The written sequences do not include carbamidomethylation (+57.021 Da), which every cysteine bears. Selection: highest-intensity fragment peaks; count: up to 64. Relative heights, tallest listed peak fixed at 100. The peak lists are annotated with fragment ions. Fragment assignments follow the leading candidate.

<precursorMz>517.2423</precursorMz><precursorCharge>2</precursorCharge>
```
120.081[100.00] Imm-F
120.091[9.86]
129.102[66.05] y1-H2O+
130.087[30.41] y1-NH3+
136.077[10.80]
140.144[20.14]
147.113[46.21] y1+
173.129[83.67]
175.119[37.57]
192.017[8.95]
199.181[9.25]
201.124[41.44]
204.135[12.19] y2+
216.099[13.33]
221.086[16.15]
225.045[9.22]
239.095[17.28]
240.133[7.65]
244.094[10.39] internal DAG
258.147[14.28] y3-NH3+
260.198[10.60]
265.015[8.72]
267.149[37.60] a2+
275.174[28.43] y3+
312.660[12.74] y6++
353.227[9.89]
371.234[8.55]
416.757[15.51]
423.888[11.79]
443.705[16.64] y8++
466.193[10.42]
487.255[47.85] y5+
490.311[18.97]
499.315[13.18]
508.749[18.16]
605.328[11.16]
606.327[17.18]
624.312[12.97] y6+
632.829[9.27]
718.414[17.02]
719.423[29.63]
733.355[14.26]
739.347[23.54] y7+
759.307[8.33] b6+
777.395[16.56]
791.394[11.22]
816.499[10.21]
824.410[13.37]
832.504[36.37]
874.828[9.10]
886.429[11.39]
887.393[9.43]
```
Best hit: FFDHPDAGK
Match confidence: very high
Lower-ranked matches: none
Molecular formula: C48H64N12O14; Theoretical neutral mass: 1032.4665 Da; Bonds covered: 7 of 8; Order not fixed by the main ion series: P5-D6

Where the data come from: The proteins underwent trypsin digestion. For these measurements the instrument was LTQ Orbitrap Elite and fragmentation was done by HCD.